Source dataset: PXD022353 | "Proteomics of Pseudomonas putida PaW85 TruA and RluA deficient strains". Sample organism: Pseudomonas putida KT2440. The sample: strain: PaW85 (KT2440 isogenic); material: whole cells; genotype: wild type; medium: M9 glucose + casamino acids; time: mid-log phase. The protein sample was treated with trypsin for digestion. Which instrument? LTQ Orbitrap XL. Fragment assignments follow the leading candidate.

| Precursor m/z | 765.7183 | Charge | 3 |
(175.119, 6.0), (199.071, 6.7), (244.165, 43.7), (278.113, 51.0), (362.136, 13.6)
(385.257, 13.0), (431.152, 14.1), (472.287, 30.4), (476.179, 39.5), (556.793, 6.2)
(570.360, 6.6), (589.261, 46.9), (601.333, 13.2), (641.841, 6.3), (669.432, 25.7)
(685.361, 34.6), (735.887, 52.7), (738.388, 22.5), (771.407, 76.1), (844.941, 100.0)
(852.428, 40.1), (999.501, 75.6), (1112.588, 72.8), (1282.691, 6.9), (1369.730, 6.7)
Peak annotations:
175.119: y1
385.257: y3
472.287: y4
601.333: y5
738.388: y6
852.428: y7
999.501: y8
1112.588: y9
556.793: y9²⁺
1282.691: y11
641.841: y11²⁺
1369.730: y12
685.361: y12²⁺
735.887: y13²⁺
771.407: y14²⁺
844.941: y15²⁺
199.071: b2-H2O
362.136: b3-H2O
476.179: b4-H2O
589.261: b5-H2O
278.113: internal YN
Peptide call: ESYNLFATSGILFNHESPLR
Confidence: 0.50
Also possible: ESYNIFATSGILFNHESPLR, 0.50
Observed mass: 2294.133 Da